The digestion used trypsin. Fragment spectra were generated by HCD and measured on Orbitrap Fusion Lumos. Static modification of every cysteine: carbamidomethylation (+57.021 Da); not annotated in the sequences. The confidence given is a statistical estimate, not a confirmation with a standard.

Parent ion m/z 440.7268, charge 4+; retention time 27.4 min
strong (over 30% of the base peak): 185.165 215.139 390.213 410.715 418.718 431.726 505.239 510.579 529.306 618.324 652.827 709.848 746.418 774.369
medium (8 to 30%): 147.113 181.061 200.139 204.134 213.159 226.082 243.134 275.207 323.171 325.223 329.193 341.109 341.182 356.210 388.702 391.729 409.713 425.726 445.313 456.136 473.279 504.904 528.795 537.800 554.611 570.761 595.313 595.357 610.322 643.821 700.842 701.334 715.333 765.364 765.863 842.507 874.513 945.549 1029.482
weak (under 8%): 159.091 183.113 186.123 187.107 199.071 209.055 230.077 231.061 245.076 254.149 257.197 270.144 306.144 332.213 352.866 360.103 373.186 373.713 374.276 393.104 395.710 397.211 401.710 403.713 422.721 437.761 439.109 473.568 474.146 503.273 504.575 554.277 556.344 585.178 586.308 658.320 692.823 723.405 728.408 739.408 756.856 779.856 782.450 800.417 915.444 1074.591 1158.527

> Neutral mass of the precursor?
Applying (m/z − 1.00728) × 4 yields 1758.878 Da.

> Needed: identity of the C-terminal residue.
Lysine, symbol K.

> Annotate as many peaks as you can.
{"147.113": "y(1)", "159.091": "imm W", "185.165": "a(2)", "186.123": "y(2)-18", "187.107": "y(2)-17", "200.139": "int(AK)", "204.134": "y(2)", "213.159": "b(2)", "215.139": "int(LE-28)", "230.077": "int(ND)", "231.061": "int(DD)", "243.134": "int(LE)", "245.076": "int(DE)", "257.197": "int(KK)", "360.103": "int(DDE)", "373.186": "y(3)-17", "373.713": "y(6)^2+", "390.213": "y(3)", "397.211": "y(10)^3+", "437.761": "y(7)^2+", "473.279": "y(8)^2+", "473.568": "y(12)^3+", "474.146": "int(ENDD)", "505.239": "y(4)", "528.795": "y(9)-18^2+", "537.800": "y(9)^2+", "554.277": "y(14)^3+", "554.611": "y(14)^3+ iso1", "586.308": "y(10)-18^2+", "595.313": "y(10)^2+", "618.324": "y(5)", "643.821": "y(11)-18^2+", "652.827": "y(11)^2+", "700.842": "y(12)-18^2+", "701.334": "y(12)-17^2+", "709.848": "y(12)^2+", "728.408": "y(6)-18", "746.418": "y(6)", "765.364": "y(13)-18^2+", "765.863": "y(13)-17^2+", "774.369": "y(13)^2+", "874.513": "y(7)", "945.549": "y(8)", "1074.591": "y(9)"}

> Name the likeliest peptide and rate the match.
VLENDDEAKKLDWGK
Confidence in the match: secure

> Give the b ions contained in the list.
b2.

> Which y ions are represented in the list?
y1, y2, y3, y4, y5, y6, y7, y8, y9, y10, y11, y12, y13 and y14.

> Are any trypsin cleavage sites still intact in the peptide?
2, after K9 and K10.

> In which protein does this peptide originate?
MDIS1-interacting receptor like kinase 2 (MIK2, Q8VZG8), residues 864 to 878; it is shared, with other genes numbering 4.